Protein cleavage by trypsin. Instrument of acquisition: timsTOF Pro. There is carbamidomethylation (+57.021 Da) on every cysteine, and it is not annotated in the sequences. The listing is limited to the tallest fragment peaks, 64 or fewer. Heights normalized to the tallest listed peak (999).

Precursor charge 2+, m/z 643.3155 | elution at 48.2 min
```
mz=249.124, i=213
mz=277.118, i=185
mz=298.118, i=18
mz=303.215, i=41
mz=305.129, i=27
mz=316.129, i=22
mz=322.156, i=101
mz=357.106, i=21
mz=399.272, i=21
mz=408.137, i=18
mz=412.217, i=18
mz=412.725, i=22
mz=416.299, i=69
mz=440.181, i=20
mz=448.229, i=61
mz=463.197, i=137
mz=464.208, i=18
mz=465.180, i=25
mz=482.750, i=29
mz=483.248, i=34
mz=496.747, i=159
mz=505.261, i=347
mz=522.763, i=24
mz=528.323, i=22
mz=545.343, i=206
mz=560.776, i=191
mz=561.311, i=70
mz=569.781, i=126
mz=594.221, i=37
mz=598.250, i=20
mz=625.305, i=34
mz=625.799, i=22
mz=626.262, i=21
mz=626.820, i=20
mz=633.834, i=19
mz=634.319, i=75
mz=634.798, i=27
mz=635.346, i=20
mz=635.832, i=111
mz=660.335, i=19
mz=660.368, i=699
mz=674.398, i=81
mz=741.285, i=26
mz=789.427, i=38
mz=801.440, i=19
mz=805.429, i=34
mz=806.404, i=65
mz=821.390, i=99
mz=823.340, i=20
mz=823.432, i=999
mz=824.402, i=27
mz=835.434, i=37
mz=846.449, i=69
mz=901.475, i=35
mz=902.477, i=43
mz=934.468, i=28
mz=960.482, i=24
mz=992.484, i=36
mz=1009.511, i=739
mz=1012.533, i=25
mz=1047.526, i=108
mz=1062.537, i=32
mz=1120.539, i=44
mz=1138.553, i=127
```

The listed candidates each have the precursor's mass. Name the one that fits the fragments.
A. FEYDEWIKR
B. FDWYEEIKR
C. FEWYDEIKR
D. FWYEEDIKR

The answer is C, FEWYDEIKR. b and y ions with a match: 9 for A, 6 for B, 14 for C and 6 for D.

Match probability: 99%
Fragment assignments:
ion	m/z
a2	249.124
b2	277.118
int(EW-H2O)	298.118
y2	303.215
int(EW)	316.129
y3-NH3	399.272
int(YDE)	408.137
y6++	412.217
y3	416.299
b3	463.197
int(WYD)	465.180
y7-NH3++	496.747
y7++	505.261
y4	545.343
y8-H2O++	560.776
y8++	569.781
int(EWYD)	594.221
b4	626.262
precursor-NH3++	634.798
y5	660.368
b5	741.285
y6-H2O	805.429
y6-NH3	806.404
y6	823.432
y7-NH3	992.484
y7	1009.511
y8-H2O	1120.539
y8	1138.553